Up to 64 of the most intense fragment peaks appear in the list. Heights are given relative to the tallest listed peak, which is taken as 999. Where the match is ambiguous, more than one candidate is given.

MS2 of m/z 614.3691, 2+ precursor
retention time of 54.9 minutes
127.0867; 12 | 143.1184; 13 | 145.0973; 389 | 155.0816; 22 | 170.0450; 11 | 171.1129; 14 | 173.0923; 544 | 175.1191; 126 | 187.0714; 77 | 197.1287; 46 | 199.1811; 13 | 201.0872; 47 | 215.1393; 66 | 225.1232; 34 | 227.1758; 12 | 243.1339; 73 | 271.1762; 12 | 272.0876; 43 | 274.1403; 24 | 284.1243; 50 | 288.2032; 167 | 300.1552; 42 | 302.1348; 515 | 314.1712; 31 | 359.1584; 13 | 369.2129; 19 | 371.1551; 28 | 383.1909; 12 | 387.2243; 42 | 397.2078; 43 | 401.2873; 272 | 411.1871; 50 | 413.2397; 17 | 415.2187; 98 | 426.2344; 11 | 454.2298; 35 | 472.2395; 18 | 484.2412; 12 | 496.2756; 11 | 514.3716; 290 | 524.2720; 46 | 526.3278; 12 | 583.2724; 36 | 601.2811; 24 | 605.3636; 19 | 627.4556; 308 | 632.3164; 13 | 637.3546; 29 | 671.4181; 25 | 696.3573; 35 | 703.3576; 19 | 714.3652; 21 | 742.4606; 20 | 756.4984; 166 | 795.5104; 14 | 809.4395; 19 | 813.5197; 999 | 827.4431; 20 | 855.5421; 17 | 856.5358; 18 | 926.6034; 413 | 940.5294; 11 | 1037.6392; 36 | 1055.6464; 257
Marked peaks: internal LG-CO at 143.1184, a2 at 145.0973, b2-H2O at 155.0816, internal LG at 171.1129, b2 at 173.0923, y1 at 175.1191, internal GE at 187.0714, internal LL-CO at 199.1811, internal AE at 201.0872, internal EL-CO at 215.1393, internal EL-H2O at 225.1232, internal LL at 227.1758, internal EL at 243.1339, y2-NH3 at 271.1762, a3 at 274.1403, b3-H2O at 284.1243, y2 at 288.2032, internal ELG at 300.1552, b3 at 302.1348, internal AEL at 314.1712, a4 at 387.2243, b4-H2O at 397.2078, y3 at 401.2873, internal LGEL at 413.2397, b4 at 415.2187, b5-H2O at 454.2298, b5 at 472.2395, y4 at 514.3716, b6-H2O at 583.2724, b6 at 601.2811, parent-H2O++ at 605.3636, y5 at 627.4556, b7-H2O at 696.3573, b7 at 714.3652, y6 at 756.4984, y7-H2O at 795.5104, b8-H2O at 809.4395, y7 at 813.5197, y8 at 926.6034, b9 at 940.5294, y9-H2O at 1037.6392, y9 at 1055.6464
Proposed peptides:
1. TAELGELLLLR, confident, 99%
Formula: C55H98N14O17; Theoretical neutral mass: 1226.7234 Da; Precursor error: +0.2 ppm; Matched intensity: 92%; Bonds covered: 9 of 10; Residues the ladder does not order: T1-A2

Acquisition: Origin (species): Homo sapiens. Fragmentation used: HCD.